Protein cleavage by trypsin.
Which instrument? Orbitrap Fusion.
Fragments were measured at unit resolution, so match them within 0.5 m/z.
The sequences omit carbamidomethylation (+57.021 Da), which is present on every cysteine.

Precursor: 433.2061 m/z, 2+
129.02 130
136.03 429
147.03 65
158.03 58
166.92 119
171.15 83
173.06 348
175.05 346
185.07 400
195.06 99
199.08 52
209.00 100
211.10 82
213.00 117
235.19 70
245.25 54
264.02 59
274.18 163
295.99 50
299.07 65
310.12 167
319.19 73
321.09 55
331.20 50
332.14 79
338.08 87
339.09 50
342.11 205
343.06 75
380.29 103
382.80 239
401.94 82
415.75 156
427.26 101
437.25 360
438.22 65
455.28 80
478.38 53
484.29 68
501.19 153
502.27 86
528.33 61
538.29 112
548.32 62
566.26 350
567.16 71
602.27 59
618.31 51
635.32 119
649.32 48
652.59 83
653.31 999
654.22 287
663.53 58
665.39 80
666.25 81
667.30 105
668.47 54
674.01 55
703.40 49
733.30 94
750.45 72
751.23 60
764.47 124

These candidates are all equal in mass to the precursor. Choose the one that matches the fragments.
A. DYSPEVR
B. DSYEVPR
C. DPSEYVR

The answer is DPSEYVR, option C.

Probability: 99%
Peak assignments: 175.05 is y1, 274.18 is y2, 437.25 is y3, 566.26 is y4, 653.31 is y5, 750.45 is y6, 213.00 is b2, 158.03 is y1-NH3, 548.32 is y4-H2O, 635.32 is y5-H2O, 733.30 is y6-NH3, 195.06 is b2-H2O, 185.07 is a2, 136.03 is Y immonium, 438.22 is y3 iso1, 567.16 is y4 iso1, 654.22 is y5 iso1